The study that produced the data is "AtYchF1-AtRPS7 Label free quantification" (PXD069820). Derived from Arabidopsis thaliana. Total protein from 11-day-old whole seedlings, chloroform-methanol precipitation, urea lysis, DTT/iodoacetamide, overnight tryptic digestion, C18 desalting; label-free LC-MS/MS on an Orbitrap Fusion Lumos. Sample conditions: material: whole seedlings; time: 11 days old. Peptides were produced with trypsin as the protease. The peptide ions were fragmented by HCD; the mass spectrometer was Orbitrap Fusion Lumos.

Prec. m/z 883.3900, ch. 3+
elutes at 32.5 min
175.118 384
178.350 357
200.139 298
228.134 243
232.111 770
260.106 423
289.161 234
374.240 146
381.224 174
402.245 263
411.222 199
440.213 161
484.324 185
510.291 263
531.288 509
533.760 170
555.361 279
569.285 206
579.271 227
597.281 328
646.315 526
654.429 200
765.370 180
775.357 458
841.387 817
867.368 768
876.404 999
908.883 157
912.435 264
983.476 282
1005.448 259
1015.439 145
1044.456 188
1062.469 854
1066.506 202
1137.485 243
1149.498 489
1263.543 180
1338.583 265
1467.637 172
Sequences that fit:
- C(+57.02)VLSHPAFATADDNSGETEDELNR (secure, 99%)
PTMs: carbamidomethylation on C1
Chemical formula: C108H166N32O44S
Monoisotopic mass: 2647.1456 Da
Bond coverage: 16 of 23
Protein match: Tetrapyrrole-binding protein, chloroplastic (GUN4, Q9LX31)
Protein positions: 218-241
Organism: Arabidopsis thaliana
Observed mass: 2647.148 Da
Assignments: y1 = 175.118 | y2 = 289.161 | y3 = 402.245 | y4 = 531.288 | y5 = 646.315 | y6 = 775.357 | y7 = 876.404 | y8 = 1005.448 | y9 = 1062.469 | y10 = 1149.498 | y11 = 1263.543 | b2 = 260.106 | b5 = 597.281 | b7 = 765.370 | b8 = 912.435 | b9 = 983.476 | y9-18 = 1044.456 | b5-18 = 579.271 | b10-18 = 1066.506 | b10-18(2+) = 533.760 | a2 = 232.111 | a5 = 569.285 | internal-LN-28 = 200.139 | internal-LN = 228.134